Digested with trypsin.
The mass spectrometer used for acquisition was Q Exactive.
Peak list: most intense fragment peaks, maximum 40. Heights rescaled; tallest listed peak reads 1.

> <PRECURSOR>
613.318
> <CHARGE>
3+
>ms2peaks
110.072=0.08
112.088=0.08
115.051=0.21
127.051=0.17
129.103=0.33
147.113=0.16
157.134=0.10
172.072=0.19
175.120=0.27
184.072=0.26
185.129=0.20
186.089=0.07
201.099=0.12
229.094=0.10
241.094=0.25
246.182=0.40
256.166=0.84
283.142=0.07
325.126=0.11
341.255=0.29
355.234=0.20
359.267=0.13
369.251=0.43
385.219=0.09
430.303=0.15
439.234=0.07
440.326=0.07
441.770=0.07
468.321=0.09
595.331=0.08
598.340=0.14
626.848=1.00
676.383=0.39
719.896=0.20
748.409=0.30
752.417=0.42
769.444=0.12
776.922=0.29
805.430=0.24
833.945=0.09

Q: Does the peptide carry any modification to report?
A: Negative.

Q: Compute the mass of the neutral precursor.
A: 1836.932 Da. Working: subtract the proton mass 1.00728 from the m/z, then multiply by 3.

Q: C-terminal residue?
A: R = arginine.

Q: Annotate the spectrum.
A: 175.120 -> y1+ +R | 769.444 -> y6+ | 441.770 -> y7++ +L | 598.340 -> y11++ | 626.848 -> y12++ +G | 676.383 -> y13++ +V | 719.896 -> y14++ +S | 748.409 -> y15++ +G | 776.922 -> y16++ +G | 805.430 -> y17++ +G | 833.945 -> y18++ +G | 115.051 -> b2+ +GG | 172.072 -> b3+ +G | 229.094 -> b4+ +G | 752.417 -> y6-NH3+ | 325.126 -> b6-H2O+ | 201.099 -> a4+ | 157.134 -> internal-AL-CO | 185.129 -> internal-AL | 186.089 -> internal-AN | 439.234 -> internal-PLNN | 595.331 -> internal-PLNNR | 112.088 -> Imm-R-NH3

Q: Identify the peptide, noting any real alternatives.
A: GGGGGGGSVGGANALPLNNRR (99%)

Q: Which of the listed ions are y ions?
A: y1, y6, y7, y11, y12, y13, y14, y15, y16, y17 and y18.

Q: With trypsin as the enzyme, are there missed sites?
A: 1: after R20.

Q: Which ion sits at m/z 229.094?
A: The ion at m/z 229.094 is b4+, corresponding to the first 4 residues (GGGG), charge 1+.

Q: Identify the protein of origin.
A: ATP-dependent RNA helicase dbp2 (drh-1, Q7SBC6), residues 541 to 561.